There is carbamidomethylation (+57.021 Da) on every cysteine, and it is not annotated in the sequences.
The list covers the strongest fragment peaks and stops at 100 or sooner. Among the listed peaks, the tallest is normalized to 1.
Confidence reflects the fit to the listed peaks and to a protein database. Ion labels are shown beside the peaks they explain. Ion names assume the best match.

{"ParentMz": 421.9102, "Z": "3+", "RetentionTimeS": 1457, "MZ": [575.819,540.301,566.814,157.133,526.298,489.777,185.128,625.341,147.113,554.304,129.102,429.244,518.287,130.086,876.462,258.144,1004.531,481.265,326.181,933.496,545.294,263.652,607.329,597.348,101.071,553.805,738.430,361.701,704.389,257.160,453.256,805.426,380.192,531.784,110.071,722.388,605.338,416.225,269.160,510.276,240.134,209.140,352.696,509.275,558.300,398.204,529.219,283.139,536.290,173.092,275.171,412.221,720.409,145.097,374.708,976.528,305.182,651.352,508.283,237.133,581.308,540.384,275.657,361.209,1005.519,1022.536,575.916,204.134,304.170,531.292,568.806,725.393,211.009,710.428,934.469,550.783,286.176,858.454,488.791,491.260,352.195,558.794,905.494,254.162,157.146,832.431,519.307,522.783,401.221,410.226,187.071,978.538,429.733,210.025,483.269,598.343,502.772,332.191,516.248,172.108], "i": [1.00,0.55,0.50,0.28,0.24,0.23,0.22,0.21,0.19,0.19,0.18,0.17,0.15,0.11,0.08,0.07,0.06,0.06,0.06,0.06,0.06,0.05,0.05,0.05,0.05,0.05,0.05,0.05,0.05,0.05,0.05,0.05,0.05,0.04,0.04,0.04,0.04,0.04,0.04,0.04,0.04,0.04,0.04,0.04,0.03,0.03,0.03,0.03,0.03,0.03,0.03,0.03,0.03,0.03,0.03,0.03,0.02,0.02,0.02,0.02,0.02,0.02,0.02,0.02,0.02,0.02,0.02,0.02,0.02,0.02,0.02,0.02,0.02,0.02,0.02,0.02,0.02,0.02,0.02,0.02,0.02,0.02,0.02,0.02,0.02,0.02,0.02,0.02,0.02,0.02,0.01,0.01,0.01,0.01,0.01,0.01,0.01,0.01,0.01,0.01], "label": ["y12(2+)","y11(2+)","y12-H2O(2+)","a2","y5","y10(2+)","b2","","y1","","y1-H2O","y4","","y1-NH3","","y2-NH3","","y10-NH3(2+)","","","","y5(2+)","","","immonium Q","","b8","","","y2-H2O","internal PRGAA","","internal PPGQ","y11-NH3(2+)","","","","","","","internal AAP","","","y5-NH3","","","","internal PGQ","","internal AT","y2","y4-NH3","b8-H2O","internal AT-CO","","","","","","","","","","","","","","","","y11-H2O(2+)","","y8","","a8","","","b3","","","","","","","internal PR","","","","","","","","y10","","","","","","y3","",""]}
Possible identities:
1. IATPRGAAPPGQK	99%
PTMs: none
Formula: C55H94N18O16
Precursor mass error: -0.6 ppm
Explained intensity: 66%
Cleavages seen: 9 of 12
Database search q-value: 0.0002
Taxon: Homo sapiens
Precursor neutral mass: 1262.709 Da
Residues whose order the peaks leave open: P4-R5, G6-A8

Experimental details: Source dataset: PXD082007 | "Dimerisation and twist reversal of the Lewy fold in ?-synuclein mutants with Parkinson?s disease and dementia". The sample material stems from Homo sapiens. The sample: material: brain; extract: sarkosyl-insoluble fraction; method: label-free LC-MS/MS, Q Exactive Plus. Proteins were cut into peptides with trypsin. MS2 fragmentation method: HCD.